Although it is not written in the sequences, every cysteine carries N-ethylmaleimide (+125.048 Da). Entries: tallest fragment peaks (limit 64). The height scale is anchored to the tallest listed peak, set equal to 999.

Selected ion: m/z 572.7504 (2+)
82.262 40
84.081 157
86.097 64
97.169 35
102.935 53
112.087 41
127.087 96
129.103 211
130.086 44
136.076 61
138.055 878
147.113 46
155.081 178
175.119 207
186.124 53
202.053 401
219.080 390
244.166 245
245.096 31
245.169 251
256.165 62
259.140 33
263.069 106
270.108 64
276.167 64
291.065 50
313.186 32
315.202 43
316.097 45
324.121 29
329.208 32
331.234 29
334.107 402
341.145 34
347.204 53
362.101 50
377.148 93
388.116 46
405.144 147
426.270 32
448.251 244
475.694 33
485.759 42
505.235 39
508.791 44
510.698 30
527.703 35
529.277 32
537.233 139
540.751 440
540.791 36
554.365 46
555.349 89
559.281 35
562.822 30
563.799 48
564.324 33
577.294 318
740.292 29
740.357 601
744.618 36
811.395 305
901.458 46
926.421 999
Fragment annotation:
y1 +R	175.119
y2 +T	276.167
y3 +A	347.204
y4 +T	448.251
y5 +E	577.294
y6 +Y	740.357
y7 +A	811.395
y8 +D	926.421
y9^2+ +M(ox)	537.233
b2 +AM(ox)	219.080
b3 +D	334.107
b4 +A	405.144
y2-17	259.140
y5-18	559.281
y9-64^2+	505.235
b2-64	155.081
b3-64	270.108
b3-18	316.097
b4-64	341.145
a4	377.148
parent-64^2+	540.751
internal M(ox)D	263.069
imm(R-17)	112.087
imm(Y)	136.076
Leading candidate: AM(ox)DAYETATR [0.99]
Modifications: oxidation on M2 | Matched intensity: 58% | Cleavages seen: 9 of 9 | Protein: Intermembrane lipid transfer protein Vps13 (Vps13, A1Z713) | Position in protein: 1239-1248 | Protein's organism: Drosophila melanogaster

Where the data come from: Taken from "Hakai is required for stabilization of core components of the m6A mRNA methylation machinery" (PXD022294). Species of origin: Drosophila melanogaster. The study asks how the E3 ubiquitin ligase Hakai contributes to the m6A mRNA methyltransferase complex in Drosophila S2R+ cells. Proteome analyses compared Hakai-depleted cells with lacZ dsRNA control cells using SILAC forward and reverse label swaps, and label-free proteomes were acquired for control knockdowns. Enzymatic digestion was performed using trypsin. Instrument: Q Exactive Plus (fragmentation by HCD).